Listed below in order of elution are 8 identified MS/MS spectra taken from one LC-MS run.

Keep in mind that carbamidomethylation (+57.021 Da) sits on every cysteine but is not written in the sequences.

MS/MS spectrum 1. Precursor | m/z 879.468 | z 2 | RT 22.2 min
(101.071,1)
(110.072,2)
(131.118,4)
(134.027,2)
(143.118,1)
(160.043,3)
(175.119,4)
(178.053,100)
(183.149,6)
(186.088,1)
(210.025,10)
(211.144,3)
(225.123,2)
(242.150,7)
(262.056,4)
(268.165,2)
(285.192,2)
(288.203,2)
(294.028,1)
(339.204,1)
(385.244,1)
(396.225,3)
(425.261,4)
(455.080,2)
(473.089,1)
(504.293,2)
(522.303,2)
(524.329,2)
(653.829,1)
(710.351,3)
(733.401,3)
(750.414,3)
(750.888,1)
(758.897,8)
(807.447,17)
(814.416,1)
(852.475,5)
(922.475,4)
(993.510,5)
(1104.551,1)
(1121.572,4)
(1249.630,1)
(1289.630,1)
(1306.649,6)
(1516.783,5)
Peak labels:
immonium Q	101.071
immonium H	110.072
y1	175.119
b2-NH3	225.123
b2	242.150
internal PLG	268.165
y2	288.203
b3	339.204
internal QPLG	396.225
y3	425.261
y4	524.329
y12^2	653.829
y6-NH3	733.401
y14^2	758.897
y7	807.447
y15-NH3^2	814.416
y8	922.475
y9	993.510
y10-NH3	1104.551
y10	1121.572
y11	1249.630
y12-NH3	1289.630
y12	1306.649
y14	1516.783
Shortlist:
  LQPLGQQADGPEVHIR: 0.99
Modified residues: none

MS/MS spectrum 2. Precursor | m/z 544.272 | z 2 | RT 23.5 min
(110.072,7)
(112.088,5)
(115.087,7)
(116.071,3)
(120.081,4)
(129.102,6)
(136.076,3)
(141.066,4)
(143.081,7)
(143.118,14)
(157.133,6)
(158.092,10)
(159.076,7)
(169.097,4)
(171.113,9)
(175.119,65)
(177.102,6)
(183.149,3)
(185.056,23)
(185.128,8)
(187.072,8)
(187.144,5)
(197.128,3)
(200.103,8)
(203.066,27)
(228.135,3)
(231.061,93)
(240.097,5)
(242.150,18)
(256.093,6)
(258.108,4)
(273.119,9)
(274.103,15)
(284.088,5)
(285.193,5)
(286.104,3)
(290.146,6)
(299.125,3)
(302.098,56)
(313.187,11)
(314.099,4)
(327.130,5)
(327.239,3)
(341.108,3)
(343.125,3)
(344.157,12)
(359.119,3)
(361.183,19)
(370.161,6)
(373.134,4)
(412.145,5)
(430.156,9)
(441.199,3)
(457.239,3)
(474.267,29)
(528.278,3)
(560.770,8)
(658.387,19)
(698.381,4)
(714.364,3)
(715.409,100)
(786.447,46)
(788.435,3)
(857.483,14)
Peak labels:
immonium R-NH3	112.088
internal AA-CO	115.087
internal AA	143.081
internal GL-CO	143.118
internal LA-CO	157.133
y1-NH3	158.092
internal DA-CO	159.076
internal GL	171.113
y1	175.119
internal LA	185.128
internal DA	187.072
internal AAG	200.103
a2	203.066
b2	231.061
internal AGL	242.150
internal DAA	258.108
y2-NH3	273.119
a3	274.103
b3-H2O	284.088
y2	290.146
b3	302.098
internal AAGL	313.187
y3-NH3	344.157
y3	361.183
b4	373.134
b5-H2O	412.145
b5	430.156
y4-NH3	457.239
y4	474.267
y5-NH3	528.278
y6	658.387
y7-NH3	698.381
y7	715.409
y8	786.447
y9	857.483
Shortlist:
  DDAAGLAIADR: 0.99
Modified residues: none

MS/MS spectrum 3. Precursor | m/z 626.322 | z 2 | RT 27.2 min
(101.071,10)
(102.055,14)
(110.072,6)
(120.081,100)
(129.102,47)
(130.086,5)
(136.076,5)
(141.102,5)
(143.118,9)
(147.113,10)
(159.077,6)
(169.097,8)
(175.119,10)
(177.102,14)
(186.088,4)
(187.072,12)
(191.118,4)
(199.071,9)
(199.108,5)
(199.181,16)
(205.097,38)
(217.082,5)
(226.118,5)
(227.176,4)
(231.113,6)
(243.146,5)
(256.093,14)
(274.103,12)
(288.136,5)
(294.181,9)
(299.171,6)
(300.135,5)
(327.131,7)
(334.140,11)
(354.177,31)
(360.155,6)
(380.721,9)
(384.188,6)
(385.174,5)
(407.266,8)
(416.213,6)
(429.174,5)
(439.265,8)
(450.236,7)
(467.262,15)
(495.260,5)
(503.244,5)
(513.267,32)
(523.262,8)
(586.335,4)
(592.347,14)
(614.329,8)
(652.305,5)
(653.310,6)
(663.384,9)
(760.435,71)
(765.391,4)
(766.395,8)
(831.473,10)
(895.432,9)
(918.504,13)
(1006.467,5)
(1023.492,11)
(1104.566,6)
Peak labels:
immonium Q	101.071
immonium E	102.055
immonium F	120.081
y1-H2O	129.102
y1-NH3	130.086
internal AP-CO	141.102
y1	147.113
internal SA	159.077
internal AP	169.097
a2	177.102
internal GQ	186.088
internal GE	187.072
internal ES-H2O	199.071
b2	205.097
internal ES	217.082
internal PAG	226.118
internal GES-H2O	256.093
internal GES	274.103
y2	294.181
internal GQL	299.171
b3	334.140
internal PAGQ	354.177
y7^2	380.721
internal ESAP	385.174
y3	407.266
internal PAGQL	467.262
y5	592.347
internal PAGQLF	614.329
y6	663.384
y7	760.435
y8	831.473
y9	918.504
y11	1104.566
Shortlist:
  FGESAPAGQLFK: 0.99
Modified residues: none

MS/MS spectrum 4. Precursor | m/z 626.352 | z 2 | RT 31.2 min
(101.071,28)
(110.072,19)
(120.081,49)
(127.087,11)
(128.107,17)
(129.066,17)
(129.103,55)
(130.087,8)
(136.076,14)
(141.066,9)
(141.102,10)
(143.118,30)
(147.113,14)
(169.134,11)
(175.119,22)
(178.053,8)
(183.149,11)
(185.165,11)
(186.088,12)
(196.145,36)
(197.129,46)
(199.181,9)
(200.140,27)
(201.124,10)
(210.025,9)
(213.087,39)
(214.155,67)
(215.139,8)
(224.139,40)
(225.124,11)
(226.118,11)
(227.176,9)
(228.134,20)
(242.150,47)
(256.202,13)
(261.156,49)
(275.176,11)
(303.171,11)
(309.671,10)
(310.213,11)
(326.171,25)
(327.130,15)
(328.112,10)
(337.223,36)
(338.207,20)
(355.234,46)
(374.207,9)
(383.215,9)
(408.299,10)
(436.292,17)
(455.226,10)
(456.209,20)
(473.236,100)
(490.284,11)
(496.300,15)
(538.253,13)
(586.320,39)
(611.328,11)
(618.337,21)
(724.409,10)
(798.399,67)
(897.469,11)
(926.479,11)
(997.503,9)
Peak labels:
a1	101.071
y1-H2O	129.103
y1-NH3	130.087
y1	147.113
internal VP-CO	169.134
internal VP	197.129
internal LL-CO	199.181
internal PD	213.087
a2	214.155
b2-H2O	224.139
b2-NH3	225.124
internal LL	227.176
b2	242.150
y2	261.156
internal LVP	310.213
internal PDL	326.171
internal PDN	327.130
b3-H2O	337.223
b3-NH3	338.207
b3	355.234
b4-H2O	436.292
y4-H2O	455.226
y4-NH3	456.209
y4	473.236
internal PDLPD	538.253
y5	586.320
y7	798.399
y8	897.469
Shortlist:
  QLLVPDLPDNK: 0.99
Modified residues: none

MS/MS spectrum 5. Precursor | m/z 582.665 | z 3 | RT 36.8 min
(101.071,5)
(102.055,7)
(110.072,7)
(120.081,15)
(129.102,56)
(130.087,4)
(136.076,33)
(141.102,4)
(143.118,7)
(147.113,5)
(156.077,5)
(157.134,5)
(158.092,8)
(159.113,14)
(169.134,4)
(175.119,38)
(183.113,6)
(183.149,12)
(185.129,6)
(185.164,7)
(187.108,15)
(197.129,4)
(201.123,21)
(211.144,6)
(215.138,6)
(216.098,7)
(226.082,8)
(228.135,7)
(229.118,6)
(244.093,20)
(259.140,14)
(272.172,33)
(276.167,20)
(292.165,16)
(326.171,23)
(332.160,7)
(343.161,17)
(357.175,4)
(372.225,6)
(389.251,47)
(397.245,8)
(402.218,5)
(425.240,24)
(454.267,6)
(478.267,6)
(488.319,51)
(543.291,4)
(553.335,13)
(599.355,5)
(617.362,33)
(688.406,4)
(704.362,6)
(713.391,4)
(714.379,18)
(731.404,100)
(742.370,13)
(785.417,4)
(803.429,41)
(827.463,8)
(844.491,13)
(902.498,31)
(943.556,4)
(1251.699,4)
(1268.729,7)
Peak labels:
immonium E	102.055
immonium Y	136.076
y1-NH3	158.092
a2	159.113
y1	175.119
internal PI-CO	183.149
b2	187.108
internal IT-H2O	197.129
internal ID-CO	201.123
internal PI	211.144
internal IT	215.138
internal NE-CO	216.098
internal NE-H2O	226.082
internal IN	228.135
internal ID	229.118
internal NE	244.093
y2-NH3	259.140
y2	276.167
internal YK	292.165
internal PID	326.171
b3-H2O	332.160
internal NEV	343.161
internal INE	357.175
y3-NH3	372.225
y3	389.251
b7^2	402.218
internal PIDV	425.240
internal KPID	454.267
b4	478.267
y4	488.319
y5-H2O	599.355
y5	617.362
b6	688.406
y6-H2O	713.391
y6-NH3	714.379
y6	731.404
b7-H2O	785.417
b7	803.429
y7-NH3	827.463
y7	844.491
b8	902.498
y8	943.556
y11-NH3	1251.699
y11	1268.729
Shortlist:
  VSYKPIDVINEVITR: 0.99
Modified residues: none

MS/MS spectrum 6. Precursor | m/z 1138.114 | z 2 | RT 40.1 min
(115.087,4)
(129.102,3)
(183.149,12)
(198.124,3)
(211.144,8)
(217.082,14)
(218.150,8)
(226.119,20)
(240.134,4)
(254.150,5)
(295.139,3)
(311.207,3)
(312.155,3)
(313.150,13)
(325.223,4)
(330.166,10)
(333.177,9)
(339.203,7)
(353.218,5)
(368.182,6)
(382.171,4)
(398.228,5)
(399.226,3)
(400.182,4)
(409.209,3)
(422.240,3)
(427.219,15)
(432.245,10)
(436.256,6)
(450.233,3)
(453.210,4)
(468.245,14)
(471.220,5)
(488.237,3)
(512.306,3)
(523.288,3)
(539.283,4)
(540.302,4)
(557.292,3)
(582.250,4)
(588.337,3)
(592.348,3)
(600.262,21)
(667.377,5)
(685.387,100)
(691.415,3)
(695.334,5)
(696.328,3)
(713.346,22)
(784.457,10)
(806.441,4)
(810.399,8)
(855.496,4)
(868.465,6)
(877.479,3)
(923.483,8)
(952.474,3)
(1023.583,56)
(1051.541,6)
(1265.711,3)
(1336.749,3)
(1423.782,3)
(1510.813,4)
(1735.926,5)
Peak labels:
y1-H2O	129.102
internal LP-CO	183.149
internal PQ-CO	198.124
internal LP	211.144
b2	217.082
y2	218.150
internal PQ	226.119
internal PAA	240.134
internal VPG	254.150
internal PQS-H2O	295.139
b3-H2O	312.155
internal PQS	313.150
b3	330.166
y3	333.177
internal LPQ	339.203
internal IPAA	353.218
a4	399.226
internal PQSS	400.182
b4-H2O	409.209
b4	427.219
y4	432.245
internal PLPQ	436.256
internal PGVVD	468.245
internal PQSSA	471.220
a5	512.306
internal PLPQS	523.288
internal PGVVDA	539.283
b5	540.302
y6	588.337
internal PQSSAE	600.262
y7-H2O	667.377
y7	685.387
y8	784.457
y9	855.496
y18^2	868.465
y11	1023.583
y13	1265.711
y14	1336.749
y15	1423.782
y16	1510.813
y18	1735.926
Shortlist:
  SELPLPQSSAEIPAAVPGVVDAK: 0.99
Modified residues: none

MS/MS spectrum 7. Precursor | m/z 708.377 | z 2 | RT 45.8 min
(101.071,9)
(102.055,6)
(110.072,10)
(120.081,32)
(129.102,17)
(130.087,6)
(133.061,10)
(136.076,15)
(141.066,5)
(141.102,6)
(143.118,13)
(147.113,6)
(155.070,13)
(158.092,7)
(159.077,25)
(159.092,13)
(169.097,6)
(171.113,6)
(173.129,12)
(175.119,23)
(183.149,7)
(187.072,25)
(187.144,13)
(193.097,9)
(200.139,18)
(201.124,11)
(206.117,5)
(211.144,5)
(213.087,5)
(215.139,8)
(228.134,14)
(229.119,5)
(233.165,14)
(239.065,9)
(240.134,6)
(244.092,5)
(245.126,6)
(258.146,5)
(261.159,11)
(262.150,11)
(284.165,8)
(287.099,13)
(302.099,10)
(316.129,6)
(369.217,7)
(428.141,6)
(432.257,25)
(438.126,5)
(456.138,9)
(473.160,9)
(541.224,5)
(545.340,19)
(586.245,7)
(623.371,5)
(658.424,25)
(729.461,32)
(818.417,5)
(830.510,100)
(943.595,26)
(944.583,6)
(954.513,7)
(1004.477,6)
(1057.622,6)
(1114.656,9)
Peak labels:
internal LG-CO	143.118
y1-NH3	158.092
a2	159.077
internal LG	171.113
internal LS-CO	173.129
y1	175.119
b2	187.072
internal IT-CO	187.144
internal NI-CO	200.139
internal LS	201.124
internal IT	215.139
internal NI	228.134
internal GLS-H2O	240.134
internal ADG	244.092
y2-NH3	245.126
internal GLS	258.146
y2	262.150
internal DGN	287.099
b3	302.099
y4	432.257
b5-NH3	456.138
b5	473.160
y5	545.340
b6	586.245
y6	658.424
y7	729.461
y8	830.510
y9	943.595
y10	1057.622
y11	1114.656
Shortlist:
  DADGNITALLGLSR: 0.99
Modified residues: none

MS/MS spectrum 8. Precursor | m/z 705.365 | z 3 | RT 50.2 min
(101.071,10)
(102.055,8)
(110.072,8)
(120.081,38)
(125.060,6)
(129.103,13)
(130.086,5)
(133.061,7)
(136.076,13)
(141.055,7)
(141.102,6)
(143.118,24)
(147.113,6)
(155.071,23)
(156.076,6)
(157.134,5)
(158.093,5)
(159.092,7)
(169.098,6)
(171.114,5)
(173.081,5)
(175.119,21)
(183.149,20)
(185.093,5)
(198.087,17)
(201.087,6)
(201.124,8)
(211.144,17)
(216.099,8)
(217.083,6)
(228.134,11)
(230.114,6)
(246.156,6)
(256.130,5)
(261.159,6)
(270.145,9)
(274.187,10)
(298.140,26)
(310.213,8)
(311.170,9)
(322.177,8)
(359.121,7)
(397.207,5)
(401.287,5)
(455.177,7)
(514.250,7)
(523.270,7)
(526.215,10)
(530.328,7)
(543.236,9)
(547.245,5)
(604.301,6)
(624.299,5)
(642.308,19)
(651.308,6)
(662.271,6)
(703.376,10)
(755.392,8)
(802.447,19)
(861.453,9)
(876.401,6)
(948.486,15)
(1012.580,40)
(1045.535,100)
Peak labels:
a1	101.071
immonium E	102.055
y1-NH3	158.093
y1	175.119
a2	216.099
internal PSA	256.130
b3	359.121
y3	401.287
b4-NH3	455.177
y9^2	523.270
b5-NH3	526.215
y4	530.328
b5	543.236
b6-H2O	624.299
b6	642.308
b7	755.392
y7	861.453
y8	948.486
y9	1045.535
Shortlist:
  QDDIAVINTVPSAMEEILR: 0.99
Modified residues: none

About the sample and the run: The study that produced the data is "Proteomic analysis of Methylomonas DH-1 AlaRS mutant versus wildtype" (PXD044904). Derived from Methylomonas sp. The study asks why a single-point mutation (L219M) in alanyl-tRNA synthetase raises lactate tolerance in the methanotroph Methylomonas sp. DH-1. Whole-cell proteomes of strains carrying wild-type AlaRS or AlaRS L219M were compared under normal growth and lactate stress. Cell lysate proteins (100 µg) in TEAB reduced with DTT, alkylated with IAA, trypsin-digested, desalted on Oasis HLB; nanoLC on PepMap C18 50 cm, 130 min gradient; Q Exactive Plus positive mode, data-dependent top 12. Sample details: strain: DH-1; material: cells; medium: nitrate mineral salts medium with 20% methane. Protein digestion was performed with trypsin. Fragmentation by HCD; spectra measured on Q Exactive Plus.